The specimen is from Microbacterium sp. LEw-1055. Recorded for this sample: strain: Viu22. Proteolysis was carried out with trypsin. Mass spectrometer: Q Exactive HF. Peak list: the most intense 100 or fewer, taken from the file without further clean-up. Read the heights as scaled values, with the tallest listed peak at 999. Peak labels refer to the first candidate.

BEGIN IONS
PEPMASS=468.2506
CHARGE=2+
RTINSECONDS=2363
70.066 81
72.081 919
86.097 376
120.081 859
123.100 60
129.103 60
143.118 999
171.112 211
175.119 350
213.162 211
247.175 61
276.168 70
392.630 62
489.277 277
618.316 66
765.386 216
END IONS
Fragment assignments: 175.119 -> y1, 276.168 -> y2, 489.277 -> y4, 618.316 -> y5, 765.386 -> y6, 171.112 -> b2, 143.118 -> a2, 72.081 -> immonium V, 120.081 -> immonium F
Peptide: AVFENVTR (99%)
PTMs: none
Error: -0.6 ppm
Share of listed intensity explained: 81%
Bonds covered: 5 of 7
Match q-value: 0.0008
Order taken from the database: A1-V2, N5-V6